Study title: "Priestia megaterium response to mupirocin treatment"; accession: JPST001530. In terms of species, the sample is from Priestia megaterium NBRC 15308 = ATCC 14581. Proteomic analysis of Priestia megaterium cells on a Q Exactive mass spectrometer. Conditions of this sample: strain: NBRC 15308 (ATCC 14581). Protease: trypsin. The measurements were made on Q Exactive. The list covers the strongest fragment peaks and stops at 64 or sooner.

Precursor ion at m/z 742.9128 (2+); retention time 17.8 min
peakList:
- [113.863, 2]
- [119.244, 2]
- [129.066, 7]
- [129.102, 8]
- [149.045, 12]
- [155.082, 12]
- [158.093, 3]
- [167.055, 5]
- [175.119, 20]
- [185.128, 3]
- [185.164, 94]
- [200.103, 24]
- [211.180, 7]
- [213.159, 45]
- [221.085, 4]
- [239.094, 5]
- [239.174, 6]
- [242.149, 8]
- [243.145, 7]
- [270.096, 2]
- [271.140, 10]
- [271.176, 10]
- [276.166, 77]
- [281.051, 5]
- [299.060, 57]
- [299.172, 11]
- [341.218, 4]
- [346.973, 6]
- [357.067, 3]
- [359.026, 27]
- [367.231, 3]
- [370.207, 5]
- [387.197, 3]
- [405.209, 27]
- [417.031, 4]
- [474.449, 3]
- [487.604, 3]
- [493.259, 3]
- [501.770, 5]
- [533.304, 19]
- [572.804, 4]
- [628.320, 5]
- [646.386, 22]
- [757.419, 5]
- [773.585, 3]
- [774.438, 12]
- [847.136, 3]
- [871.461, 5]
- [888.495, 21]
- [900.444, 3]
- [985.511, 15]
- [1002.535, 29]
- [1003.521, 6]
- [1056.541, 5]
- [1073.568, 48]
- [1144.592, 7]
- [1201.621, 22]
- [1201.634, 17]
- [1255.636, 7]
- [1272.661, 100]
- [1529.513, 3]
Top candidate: VIAGAANNQLKETR, 99%
PTMs: none; Chemical formula: C62H109N21O21; Precursor mass error: +0.2 ppm; Matched intensity: 72%; Bond coverage: 12 of 13; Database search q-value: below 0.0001; From protein: Leucine dehydrogenase (ldh, A0A0B6AUL4); Protein positions: 255-268; Stretches of unproven order: V1-I2
Fragment annotation: 129.066 AG internal; 158.093 y1-17; 175.119 y1; 185.128 IA internal; 185.164 a2; 200.103 AGA internal; 213.159 b2; 242.149 QL internal; 271.140 AGAA internal; 276.166 y2; 341.218 b4; 387.197 y3-18; 405.209 y3; 493.259 y8-17(2+); 501.770 y8(2+); 533.304 y4; 572.804 y10(2+); 628.320 y12-17(2+); 646.386 y5; 757.419 y6-17; 774.438 y6; 871.461 y7-17; 888.495 y7; 985.511 y8-17; 1002.535 y8; 1056.541 y9-17; 1073.568 y9; 1144.592 y10; 1201.634 y11; 1255.636 y12-17; 1272.661 y12